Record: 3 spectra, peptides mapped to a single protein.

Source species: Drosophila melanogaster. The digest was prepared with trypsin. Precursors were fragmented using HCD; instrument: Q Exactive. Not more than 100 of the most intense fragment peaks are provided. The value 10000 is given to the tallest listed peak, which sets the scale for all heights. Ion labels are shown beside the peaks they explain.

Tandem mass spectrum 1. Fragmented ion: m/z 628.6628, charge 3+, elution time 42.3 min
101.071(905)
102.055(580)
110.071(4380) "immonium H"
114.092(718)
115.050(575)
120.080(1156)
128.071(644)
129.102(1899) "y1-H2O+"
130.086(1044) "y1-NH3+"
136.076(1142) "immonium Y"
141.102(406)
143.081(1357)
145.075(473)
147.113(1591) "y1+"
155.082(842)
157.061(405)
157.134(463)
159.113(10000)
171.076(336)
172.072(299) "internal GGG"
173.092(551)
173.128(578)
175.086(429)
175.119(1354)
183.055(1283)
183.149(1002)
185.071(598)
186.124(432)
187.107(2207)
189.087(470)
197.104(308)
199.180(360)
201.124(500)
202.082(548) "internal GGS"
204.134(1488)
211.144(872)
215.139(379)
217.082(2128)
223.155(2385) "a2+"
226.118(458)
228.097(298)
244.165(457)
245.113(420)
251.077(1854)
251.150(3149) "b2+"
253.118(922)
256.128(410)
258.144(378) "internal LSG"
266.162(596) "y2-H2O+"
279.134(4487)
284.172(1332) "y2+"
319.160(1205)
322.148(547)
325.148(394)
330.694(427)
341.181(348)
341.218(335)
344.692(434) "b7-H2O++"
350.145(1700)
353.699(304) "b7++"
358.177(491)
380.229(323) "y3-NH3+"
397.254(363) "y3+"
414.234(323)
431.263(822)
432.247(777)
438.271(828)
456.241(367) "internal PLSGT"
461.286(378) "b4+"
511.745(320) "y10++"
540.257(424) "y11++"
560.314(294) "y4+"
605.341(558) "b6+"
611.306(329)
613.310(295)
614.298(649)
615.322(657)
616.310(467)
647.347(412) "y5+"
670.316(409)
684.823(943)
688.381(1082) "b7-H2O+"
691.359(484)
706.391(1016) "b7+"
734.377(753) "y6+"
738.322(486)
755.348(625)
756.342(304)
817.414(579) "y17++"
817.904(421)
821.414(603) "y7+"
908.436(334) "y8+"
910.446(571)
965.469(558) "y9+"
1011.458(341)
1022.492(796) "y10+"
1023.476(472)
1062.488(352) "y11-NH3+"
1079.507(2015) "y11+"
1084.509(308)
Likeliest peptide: HLPLSGTVGGGSSSSYLHK, fairly confident

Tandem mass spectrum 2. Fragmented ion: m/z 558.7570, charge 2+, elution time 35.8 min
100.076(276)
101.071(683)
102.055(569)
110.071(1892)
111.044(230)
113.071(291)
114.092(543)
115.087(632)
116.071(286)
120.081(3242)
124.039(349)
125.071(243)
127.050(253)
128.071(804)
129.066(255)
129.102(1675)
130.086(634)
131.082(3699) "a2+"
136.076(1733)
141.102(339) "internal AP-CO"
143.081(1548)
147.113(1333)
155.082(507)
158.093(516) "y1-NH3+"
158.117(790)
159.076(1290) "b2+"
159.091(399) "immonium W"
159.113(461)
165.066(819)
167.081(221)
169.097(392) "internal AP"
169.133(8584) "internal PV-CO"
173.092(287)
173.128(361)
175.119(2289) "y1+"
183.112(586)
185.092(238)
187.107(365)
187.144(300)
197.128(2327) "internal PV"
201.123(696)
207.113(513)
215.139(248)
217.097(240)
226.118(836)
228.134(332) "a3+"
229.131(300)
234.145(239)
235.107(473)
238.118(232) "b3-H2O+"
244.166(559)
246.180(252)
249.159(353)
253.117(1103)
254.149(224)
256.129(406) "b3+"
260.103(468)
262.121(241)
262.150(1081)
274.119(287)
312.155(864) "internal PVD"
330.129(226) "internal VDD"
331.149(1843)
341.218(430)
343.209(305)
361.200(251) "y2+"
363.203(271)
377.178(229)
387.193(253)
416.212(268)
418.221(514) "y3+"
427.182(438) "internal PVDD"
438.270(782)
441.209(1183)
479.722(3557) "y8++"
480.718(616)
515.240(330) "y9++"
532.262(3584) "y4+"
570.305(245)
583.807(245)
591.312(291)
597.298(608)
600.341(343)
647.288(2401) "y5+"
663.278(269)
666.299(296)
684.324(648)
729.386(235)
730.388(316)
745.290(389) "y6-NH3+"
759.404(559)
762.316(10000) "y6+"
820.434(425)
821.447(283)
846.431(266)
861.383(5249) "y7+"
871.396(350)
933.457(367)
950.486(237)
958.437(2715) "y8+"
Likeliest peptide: SAPVDDNGWR, confident

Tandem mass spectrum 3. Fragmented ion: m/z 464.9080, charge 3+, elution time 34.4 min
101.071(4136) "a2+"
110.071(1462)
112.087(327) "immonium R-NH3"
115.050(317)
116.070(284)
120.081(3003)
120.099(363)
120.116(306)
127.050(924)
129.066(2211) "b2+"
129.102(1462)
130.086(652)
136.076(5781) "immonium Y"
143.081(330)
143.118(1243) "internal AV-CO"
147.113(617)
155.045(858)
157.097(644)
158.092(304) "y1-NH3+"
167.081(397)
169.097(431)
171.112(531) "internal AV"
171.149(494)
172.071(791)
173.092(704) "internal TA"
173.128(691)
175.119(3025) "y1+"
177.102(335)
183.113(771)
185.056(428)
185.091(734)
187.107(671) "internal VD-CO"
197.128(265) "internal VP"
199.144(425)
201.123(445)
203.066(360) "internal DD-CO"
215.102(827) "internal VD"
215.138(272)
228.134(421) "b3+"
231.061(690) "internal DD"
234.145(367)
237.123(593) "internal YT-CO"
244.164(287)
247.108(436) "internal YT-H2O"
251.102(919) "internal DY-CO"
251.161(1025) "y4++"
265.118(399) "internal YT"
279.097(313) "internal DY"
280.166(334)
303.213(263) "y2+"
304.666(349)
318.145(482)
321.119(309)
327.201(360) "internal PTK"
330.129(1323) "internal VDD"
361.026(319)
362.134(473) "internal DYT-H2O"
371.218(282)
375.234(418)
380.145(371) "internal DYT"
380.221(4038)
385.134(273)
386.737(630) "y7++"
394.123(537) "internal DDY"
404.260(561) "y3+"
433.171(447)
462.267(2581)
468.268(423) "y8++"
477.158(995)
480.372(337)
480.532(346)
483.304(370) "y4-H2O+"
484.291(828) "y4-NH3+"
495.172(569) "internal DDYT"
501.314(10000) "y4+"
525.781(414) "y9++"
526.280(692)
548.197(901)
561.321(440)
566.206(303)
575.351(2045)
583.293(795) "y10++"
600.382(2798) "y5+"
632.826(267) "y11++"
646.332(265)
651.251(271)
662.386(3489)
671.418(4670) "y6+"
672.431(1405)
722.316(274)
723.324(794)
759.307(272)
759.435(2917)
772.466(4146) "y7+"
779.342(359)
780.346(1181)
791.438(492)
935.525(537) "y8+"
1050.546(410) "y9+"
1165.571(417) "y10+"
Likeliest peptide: GAVDDYTAVPTKR, confident

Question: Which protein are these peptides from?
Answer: RE24907p (Saf-B, Q8IGV1).

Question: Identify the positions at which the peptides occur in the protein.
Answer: GAVDDYTAVPTKR (759-771), HLPLSGTVGGGSSSSYLHK (793-811), SAPVDDNGWR (921-930).

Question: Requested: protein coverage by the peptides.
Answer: Residues covered: 42; residues in the protein: 977; coverage: 4%.